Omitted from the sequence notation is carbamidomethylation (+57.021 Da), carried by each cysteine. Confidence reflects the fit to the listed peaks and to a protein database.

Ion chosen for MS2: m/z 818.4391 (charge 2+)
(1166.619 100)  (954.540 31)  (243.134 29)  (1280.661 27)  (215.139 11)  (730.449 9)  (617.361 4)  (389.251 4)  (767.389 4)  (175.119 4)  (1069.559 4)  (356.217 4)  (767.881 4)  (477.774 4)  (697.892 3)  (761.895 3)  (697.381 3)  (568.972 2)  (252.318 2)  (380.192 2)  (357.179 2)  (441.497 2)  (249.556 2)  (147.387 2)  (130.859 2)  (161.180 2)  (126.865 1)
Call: LEINPDHSIVETLR
Match confidence: near certain, 99%
Molecular formula: C71H118N20O24
Calculated monoisotopic mass: 1634.8628 Da
Mass error: +0.5 ppm
Explained intensity: 89%
Cleavages seen: 10 of 13
Neutral mass: 1634.864 Da
Termini: one end was not made by the enzyme
Order taken from the database: H7-S8, V10-E11, T12-L13
Ion assignments: 1166.619 y10+ | 954.540 y8+ | 243.134 b2+ | 1280.661 y11+ | 215.139 a2+ | 730.449 y6+ | 617.361 y5+ | 389.251 y3+ | 175.119 y1+ | 1069.559 y9+ | 356.217 b3+ | 477.774 y8++ | 761.895 y13++ | 697.381 y12++ | 357.179 internal-EIN

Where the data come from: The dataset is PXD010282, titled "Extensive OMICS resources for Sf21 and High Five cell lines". Species in the dataset: Spodoptera frugiperda and Trichoplusia ni. Sample conditions: strain: High Five; material: cells; extract: tryptic peptides, high pH reversed-phase prefractionated; method: MaxQuant Andromeda peak list, HCD FTMS. Enzymatic digestion was performed using trypsin. The peak lists were processed by MaxQuant, which moves fragments of known charge to their 1+ m/z.